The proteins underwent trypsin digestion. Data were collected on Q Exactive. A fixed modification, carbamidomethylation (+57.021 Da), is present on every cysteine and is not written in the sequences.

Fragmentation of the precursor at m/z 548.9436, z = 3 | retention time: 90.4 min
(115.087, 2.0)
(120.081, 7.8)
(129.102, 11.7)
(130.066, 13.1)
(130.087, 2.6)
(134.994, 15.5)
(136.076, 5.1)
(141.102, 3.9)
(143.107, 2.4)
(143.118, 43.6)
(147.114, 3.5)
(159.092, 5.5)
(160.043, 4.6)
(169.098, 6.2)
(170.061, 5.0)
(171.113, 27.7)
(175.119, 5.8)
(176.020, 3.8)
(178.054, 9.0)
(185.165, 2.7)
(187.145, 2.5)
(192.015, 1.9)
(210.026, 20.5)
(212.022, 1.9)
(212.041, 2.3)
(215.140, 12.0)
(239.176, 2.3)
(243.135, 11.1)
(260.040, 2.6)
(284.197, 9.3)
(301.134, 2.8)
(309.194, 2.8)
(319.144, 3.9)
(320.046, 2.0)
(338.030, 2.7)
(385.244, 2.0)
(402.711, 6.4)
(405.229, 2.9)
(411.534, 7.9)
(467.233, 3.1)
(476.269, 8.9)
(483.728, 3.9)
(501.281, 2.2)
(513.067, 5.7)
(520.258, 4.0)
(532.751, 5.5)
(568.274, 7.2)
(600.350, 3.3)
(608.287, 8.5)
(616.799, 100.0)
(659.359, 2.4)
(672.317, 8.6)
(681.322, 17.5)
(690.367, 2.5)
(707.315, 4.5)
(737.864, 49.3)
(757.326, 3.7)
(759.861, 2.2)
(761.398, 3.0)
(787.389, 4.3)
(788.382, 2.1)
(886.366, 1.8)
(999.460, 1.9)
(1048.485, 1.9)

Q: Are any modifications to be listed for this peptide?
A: No.

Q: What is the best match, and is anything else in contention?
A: {"AVLEPAMEGRDMIGR": "99%"}

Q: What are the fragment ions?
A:
141.102,internal PA-28
143.118,a2
169.098,internal PA
171.113,b2
175.119,y1
215.140,internal LE-28
243.135,internal LE
284.197,b3
402.711,y7^2+
467.233,y8^2+
476.269,y4
532.751,y9^2+
568.274,y10^2+
608.287,y11-17^2+
616.799,y11^2+
672.317,y12-18^2+
681.322,y12^2+
737.864,y13^2+
787.389,y14^2+

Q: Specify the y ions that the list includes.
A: y1, y4, y7, y8, y9, y10, y11, y12, y13 and y14.

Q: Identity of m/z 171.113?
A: m/z 171.113 corresponds to b2, i.e. the first 2 residues (AV), charge 1+.

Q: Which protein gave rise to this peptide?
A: DEAD-box ATP-dependent RNA helicase 53, mitochondrial (RH53, Q9LUW5), residues 133 to 147; the same sequence is also encoded elsewhere (other genes: 6).

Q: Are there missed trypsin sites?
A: Missed sites: 1, after R10.